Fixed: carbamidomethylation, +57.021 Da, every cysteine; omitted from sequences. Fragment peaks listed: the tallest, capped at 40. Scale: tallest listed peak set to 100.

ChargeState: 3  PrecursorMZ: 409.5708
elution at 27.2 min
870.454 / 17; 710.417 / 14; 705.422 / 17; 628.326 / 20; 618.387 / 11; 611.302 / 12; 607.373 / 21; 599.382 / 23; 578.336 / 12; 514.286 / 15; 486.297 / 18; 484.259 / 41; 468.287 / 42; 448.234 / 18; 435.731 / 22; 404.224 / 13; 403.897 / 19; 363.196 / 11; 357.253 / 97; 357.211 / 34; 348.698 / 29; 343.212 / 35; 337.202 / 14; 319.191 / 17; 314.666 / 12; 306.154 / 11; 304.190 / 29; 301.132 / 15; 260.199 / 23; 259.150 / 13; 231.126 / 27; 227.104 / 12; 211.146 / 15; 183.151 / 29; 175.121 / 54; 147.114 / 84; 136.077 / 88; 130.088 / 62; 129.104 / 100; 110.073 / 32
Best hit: AKHYQIEPLK [99%]
Modified residues: none; Elemental formula: C57H91N15O15; Calculated monoisotopic mass: 1225.6819 Da; Precursor error: +7.1 ppm; Matched intensity: 73%; Cleavages seen: 8 of 9; Measured neutral mass: 1225.691 Da; Order taken from the database: Y4-Q5
Interpreted peaks: 110.073 = imm H | 129.104 = y1-18 | 130.088 = y1-17 | 136.077 = imm Y | 147.114 = y1 | 183.151 = internal PL-28 | 211.146 = internal PL | 227.104 = internal EP | 260.199 = y2 | 301.132 = internal HY | 306.154 = b5-17^2 | 314.666 = b5^2 | 319.191 = b3-18 | 337.202 = b3 | 357.253 = y3 | 403.897 = precursor-17^3 | 435.731 = b7^2 | 468.287 = y4-18 | 484.259 = b8^2 | 486.297 = y4 | 514.286 = y8^2 | 578.336 = y9^2 | 599.382 = y5 | 611.302 = b5-17 | 628.326 = b5 | 710.417 = y6-17 | 870.454 = b7

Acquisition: Species sampled: Homo sapiens. Fragmentation | HCD.